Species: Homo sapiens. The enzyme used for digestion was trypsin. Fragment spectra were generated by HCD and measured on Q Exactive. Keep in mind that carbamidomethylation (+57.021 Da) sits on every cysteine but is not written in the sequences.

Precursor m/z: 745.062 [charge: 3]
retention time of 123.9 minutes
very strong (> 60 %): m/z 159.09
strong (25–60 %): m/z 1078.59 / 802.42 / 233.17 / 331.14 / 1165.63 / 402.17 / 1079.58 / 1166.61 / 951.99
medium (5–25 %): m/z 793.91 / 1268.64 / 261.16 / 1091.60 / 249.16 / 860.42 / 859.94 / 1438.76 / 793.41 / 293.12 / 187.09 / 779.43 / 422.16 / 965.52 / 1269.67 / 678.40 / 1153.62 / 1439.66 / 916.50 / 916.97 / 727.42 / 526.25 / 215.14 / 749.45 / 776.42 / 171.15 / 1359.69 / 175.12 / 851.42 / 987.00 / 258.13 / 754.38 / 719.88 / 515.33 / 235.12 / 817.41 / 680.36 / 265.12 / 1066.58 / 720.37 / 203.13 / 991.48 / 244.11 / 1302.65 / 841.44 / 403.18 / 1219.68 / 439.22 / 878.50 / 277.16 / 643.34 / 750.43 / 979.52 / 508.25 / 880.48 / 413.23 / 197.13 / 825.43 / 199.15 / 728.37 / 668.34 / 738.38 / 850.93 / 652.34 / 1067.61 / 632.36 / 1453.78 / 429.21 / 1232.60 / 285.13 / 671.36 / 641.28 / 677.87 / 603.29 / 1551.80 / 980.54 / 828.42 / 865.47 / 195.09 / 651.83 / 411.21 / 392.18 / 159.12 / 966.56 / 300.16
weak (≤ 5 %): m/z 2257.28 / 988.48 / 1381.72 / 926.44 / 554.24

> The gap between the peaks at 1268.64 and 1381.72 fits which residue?
Spacing 113.08 -> leucine or isoleucine (L/I), residue mass 113.08.

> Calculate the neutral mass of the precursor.
2232.164 Da, obtained as 3 × (m/z − 1.00728).

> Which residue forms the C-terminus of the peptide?
K = lysine.

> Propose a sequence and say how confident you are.
1. FLYEELGLDSTSVFEDLKK [0.90]

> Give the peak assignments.
233.17 a2, 1268.64 y11, 261.16 b2, 1438.76 y13, 779.43 y6, 965.52 b8, 1153.62 y10, 776.42 y14++, 987.00 y17++, 719.88 y13++, 1066.58 y9, 878.50 y7, 632.36 y5, 1551.80 y14, 1381.72 y12
Looks chimeric with: SGWAIDPFGHSPTMAYLLNR, charge 3, m/z 745.04; its peaks: 175.12 y1, 331.14 b3, 678.40 y5, 880.48 y7, 1359.69 y12